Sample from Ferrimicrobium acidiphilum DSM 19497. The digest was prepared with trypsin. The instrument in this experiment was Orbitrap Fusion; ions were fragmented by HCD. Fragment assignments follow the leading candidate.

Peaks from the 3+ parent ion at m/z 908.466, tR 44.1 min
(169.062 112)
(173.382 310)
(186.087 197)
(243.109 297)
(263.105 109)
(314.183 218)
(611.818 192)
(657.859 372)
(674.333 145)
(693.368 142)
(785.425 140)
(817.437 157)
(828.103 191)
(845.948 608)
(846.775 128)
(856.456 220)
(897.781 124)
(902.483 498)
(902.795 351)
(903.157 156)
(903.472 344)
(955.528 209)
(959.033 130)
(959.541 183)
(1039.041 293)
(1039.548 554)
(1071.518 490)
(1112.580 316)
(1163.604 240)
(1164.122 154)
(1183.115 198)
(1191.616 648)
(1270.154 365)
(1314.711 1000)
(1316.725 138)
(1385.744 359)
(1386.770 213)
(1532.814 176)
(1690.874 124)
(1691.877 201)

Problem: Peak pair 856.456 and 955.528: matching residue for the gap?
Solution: Taking the difference yields 99.072, in agreement with valine (V), residue mass 99.068.

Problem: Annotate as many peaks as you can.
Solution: 169.06 = b2-17, 186.09 = b2, 243.11 = b3, 657.86 = y12^2, 693.37 = y13^2, 785.43 = y7, 817.44 = y15^2, 845.95 = y16^2, 846.78 = y24^3, 856.46 = y8, 902.48 = y17^2, 902.80 = parent-17^3, 955.53 = y9, 959.03 = y18^2, 959.54 = y18^2 13C, 1039.04 = y19^2, 1039.55 = y19^2 13C, 1112.58 = y20^2, 1183.12 = y22-17^2, 1191.62 = y22^2, 1314.71 = y12, 1385.74 = y13, 1532.81 = y14, 1690.87 = y16, 1691.88 = y16 13C

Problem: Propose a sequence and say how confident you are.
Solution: {"GQGVGTFC(cam)LLGTFAPYVVAHESSVVK": "99%"}